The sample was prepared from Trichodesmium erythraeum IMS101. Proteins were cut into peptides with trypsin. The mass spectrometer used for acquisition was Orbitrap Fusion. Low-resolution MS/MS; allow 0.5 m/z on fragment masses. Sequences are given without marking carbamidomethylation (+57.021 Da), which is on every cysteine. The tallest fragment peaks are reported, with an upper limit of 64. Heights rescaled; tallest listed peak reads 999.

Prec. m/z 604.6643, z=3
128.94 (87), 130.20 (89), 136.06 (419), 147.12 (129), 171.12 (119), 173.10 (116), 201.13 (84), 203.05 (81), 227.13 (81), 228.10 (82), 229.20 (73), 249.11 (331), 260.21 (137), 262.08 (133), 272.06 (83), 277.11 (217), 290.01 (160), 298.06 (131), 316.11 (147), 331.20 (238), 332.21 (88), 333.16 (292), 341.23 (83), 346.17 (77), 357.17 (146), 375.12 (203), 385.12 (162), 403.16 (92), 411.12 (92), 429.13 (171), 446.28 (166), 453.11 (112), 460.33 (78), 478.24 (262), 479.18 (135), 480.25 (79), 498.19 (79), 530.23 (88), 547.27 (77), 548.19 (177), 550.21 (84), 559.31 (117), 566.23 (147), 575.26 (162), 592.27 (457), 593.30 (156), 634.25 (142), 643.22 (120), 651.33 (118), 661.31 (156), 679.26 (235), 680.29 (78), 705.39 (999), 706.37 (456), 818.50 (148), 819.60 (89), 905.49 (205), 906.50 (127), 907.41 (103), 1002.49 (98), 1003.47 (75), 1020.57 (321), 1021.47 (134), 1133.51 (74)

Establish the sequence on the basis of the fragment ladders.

Precursor m/z = 604.6643, charge = 3+, neutral mass = 1810.971 Da.

y-ion series, C-terminus onward, starting at 19.018 (water plus a proton):
y1 147.12: +128.10 = K/Q
y2 260.21: +113.09 = L/I
y3 331.20: +70.99 = A
y4 478.24: +147.04 = F
y5 592.27: +114.03 = N
y6 705.39: +113.12 = L/I
y7 818.50: +113.11 = L/I
y8 905.49: +86.99 = S
y9 1020.57: +115.08 = D
y10 1133.51: +112.94 = L/I
End of the y ladder to MH+: 678.47 = a gap (residues unknown)

In the b series, reading runs from the N-terminus and begins at a proton (1.007):
b2 277.11: +276.10 = a mass that would fit E + F, or E + M(+15.99), or L/I + Y
b 566.23: +289.12 = a mass that would fit C(+57.02) + E
b 679.26: +113.03 = L/I

These singly charged ions give only part of the sequence: {276.10}{289.12}LLDSLLNFAL(K/Q). L stands for leucine or isoleucine, which have the same mass.

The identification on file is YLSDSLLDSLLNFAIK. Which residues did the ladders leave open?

The gap of 276.10 is YL, calculated 276.147.
The gap of 289.12 is SDS, calculated 289.091.
Its calculated mass is 1810.972 Da, and the precursor gives 1810.971.

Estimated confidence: almost certain, 99%
Peak annotations:
  136.06 imm Y
  147.12 y1
  249.11 a2
  260.21 y2
  277.11 b2
  331.20 y3
  346.17 b3-H2O
  453.11 y8^2+
  460.33 y4-H2O
  478.24 y4
  498.19 b9^2+
  548.19 b5-H2O
  566.23 b5
  575.26 y5-NH3
  592.27 y5
  593.30 y5 13C
  651.33 a6
  661.31 b6-H2O
  679.26 b6
  680.29 b6 13C
  705.39 y6
  706.37 y6 13C
  818.50 y7
  819.60 y7 13C
  905.49 y8
  906.50 y8 13C
  1002.49 y9-H2O
  1020.57 y9
  1021.47 y9 13C
  1133.51 y10